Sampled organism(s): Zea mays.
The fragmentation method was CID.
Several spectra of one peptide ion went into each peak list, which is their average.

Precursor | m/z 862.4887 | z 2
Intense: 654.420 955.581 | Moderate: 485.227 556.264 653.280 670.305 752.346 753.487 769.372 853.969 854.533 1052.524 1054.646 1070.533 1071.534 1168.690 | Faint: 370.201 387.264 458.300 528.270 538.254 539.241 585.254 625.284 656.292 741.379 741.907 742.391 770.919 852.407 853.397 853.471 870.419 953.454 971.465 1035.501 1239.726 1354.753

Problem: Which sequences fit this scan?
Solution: {"LAGQDANVTTVPVAVLR": "99%"}

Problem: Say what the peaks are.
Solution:
b4	370.201
y3	387.264
y4	458.300
b5	485.227
a6	528.270
b6-H2O	538.254
b6-NH3	539.241
b6	556.264
b7-NH3	653.280
y6	654.420
b7	670.305
a8	741.379
y14++	741.907
b8-NH3	752.346
y7	753.487
b8	769.372
b9-H2O	852.407
b9-NH3	853.397
prec-H2O++	853.471
prec-NH3++	853.969
y8	854.533
b9	870.419
b10-H2O	953.454
y9	955.581
b10	971.465
b11-H2O	1052.524
y10	1054.646
b11	1070.533
b11 13C	1071.534
y11	1168.690
y12	1239.726
y13	1354.753

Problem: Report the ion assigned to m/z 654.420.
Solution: It is y6 at m/z 654.420: the last 6 residues (PVAVLR), charge 1+.

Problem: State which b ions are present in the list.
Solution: b4, b5, b6, b7, b8, b9, b10 and b11.

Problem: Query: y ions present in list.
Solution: y3, y4, y6, y7, y8, y9, y10, y11, y12, y13 and y14.